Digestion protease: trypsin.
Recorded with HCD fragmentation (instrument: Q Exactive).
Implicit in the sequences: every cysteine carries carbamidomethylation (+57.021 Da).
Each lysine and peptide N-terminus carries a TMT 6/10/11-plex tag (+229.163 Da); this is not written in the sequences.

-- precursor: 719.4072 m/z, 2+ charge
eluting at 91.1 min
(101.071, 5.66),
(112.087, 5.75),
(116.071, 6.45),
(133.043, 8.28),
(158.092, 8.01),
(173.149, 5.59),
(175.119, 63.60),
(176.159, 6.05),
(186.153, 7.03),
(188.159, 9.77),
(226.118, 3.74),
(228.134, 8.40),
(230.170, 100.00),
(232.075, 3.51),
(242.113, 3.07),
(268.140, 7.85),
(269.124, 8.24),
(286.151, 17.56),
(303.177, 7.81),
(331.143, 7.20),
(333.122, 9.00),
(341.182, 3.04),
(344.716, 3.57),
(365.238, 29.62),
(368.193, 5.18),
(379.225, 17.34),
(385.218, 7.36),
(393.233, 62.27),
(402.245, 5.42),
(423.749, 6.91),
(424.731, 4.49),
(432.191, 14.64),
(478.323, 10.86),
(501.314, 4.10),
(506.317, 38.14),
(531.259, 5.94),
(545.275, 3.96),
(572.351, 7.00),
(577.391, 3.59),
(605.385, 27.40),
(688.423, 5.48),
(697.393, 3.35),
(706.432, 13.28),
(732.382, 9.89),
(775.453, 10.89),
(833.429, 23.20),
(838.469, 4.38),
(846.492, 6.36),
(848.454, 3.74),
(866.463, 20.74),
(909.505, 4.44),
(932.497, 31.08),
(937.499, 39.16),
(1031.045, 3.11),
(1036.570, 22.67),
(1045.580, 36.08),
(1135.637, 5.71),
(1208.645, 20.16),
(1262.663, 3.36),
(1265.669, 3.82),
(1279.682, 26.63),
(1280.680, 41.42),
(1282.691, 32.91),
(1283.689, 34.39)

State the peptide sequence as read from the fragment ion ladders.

The precursor appears at m/z 719.4072 with charge 2+; its neutral mass is 1436.800 Da.

For the y series, read from the C-terminus and start from water plus a proton (19.018):
y1 175.119: +156.101 = R
y2 303.177: +128.058 = Q
y3 402.245: +99.068 = V
y4 501.314: +99.069 = V
y5 572.351: +71.037 = A
y6 732.382: +160.031 = C(+57.02)
y7 833.429: +101.047 = T
y8 932.497: +99.068 = V
y9 1045.580: +113.083 = L/I
From the final y ion to the full peptide (MH+): 392.23 = Y with the terminal +229.16

b series, N-terminal residue first, counted from a proton (1.007):
b1 393.233: +392.226 = Y with the terminal +229.16
b2 506.317: +113.084 = L/I
b3 605.385: +99.068 = V
b4 706.432: +101.047 = T
b5 866.463: +160.031 = C(+57.02)
b6 937.499: +71.036 = A
b7 1036.570: +99.071 = V
b8 1135.637: +99.067 = V
Difference between MH+ less water and the last b ion: 284.16 = possibly Q + R (order not shown)

The peptide YIVTCAVVQR is the match, with a theoretical mass of 1436.801 Da. Telling L from I takes more than these masses.

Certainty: near certain, 99%
Fragment ions: 230.170 intact tag | 175.119 y1 | 393.233 b1 | 937.499 b6 | 506.317 b2 | 1045.580 y9 | 932.497 y8 | 365.238 a1 | 605.385 b3 | 833.429 y7 | 1036.570 b7 | 866.463 b5 | 286.151 y2-NH3 | 432.191 int VTCA | 706.432 b4 | 478.323 a2 | 732.382 y6 | 333.122 int TCA | 228.134 int VQ | 133.043 imm C(cam) | 158.092 y1-NH3 | 303.177 y2 | 385.218 y3-NH3 | 331.143 int CAV | 572.351 y5 | 112.087 imm R-NH3 | 1135.637 b8 | 101.071 imm Q | 688.423 b4-H2O | 402.245 y3 | 909.505 a6 | 838.469 a5 | 501.314 y4 | 848.454 b5-H2O | 577.391 a3 | 232.075 int CA